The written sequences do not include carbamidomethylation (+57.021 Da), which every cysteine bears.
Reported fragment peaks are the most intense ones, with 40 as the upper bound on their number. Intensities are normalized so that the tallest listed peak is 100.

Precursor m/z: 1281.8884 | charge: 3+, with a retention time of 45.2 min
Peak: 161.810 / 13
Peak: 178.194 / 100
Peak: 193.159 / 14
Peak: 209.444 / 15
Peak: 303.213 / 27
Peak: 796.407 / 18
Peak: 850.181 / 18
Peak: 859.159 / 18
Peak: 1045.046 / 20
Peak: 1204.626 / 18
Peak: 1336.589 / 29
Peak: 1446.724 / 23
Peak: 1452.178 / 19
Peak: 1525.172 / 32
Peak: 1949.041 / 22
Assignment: YMGTESQGSAAAEPEDDSFHWTPHTSVEPGHSDKR, tentative
Fragment assignments: {"y2": 303.213, "y7": 796.407, "y23-H2O²⁺": 1336.589, "y13": 1446.724, "y26²⁺": 1452.178}

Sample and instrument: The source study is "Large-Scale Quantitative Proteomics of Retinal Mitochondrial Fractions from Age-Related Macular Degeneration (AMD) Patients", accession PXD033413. This sample is of Homo sapiens origin. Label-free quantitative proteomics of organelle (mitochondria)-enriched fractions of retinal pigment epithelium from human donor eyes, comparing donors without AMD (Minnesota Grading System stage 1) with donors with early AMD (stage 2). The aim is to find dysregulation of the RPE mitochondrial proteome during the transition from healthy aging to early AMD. Experimental condition: material: retinal pigment epithelium, organelle-enriched fraction; clinical group: early AMD (Minnesota Grading System stage 2). The digest was prepared with trypsin. Data were collected on Orbitrap Fusion Lumos.